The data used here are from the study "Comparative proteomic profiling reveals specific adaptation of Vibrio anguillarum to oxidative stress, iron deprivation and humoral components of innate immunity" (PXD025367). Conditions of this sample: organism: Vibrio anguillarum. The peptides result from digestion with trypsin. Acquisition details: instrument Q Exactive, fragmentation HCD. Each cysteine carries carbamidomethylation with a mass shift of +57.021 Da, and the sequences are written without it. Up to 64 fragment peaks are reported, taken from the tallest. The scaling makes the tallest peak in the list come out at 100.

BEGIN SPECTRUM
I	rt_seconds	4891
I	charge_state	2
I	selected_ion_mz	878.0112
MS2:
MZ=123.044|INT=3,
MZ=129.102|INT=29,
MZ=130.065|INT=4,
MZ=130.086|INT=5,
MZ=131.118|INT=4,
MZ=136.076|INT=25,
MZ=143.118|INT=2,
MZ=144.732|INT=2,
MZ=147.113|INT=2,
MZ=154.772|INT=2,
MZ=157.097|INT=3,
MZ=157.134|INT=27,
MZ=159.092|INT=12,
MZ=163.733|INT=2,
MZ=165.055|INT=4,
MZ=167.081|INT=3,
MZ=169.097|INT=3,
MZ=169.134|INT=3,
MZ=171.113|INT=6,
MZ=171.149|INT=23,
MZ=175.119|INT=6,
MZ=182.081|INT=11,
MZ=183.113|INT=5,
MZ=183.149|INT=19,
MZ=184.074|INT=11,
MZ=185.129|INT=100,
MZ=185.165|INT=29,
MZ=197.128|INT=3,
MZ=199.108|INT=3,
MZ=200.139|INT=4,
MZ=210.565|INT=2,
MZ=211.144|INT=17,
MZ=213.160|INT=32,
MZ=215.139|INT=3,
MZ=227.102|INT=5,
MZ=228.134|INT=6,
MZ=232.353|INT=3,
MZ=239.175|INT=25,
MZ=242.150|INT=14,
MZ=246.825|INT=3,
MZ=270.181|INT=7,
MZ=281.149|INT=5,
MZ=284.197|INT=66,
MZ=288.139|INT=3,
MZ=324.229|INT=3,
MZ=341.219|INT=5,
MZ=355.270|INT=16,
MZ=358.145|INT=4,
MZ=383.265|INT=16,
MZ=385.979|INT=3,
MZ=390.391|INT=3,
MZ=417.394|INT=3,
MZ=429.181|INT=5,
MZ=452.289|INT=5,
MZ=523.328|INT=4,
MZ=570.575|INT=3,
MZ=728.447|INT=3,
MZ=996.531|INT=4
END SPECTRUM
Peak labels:
imm Y	136.08
int AV-28	143.12
a2	157.13
int AP	169.10
int VP-28	169.13
int AV	171.11
y1	182.08
int PL-28	183.15
b2	185.13
int VL-28	185.17
int VP	197.13
int PE-28	199.11
int QV-28	200.14
int PL	211.14
int VL	213.16
int PE	227.10
int QV	228.13
int LQ	242.15
int AVV	270.18
y2	281.15
b3	284.20
int PLL	324.23
int LQV	341.22
a4	355.27
int PEM	358.15
b4	383.27
int PEMA	429.18
int PLLQ	452.29
Peptide: LAVVPEMAPLLQVLVY
Estimated confidence: 0.40
Precursor neutral mass: 1754.008 Da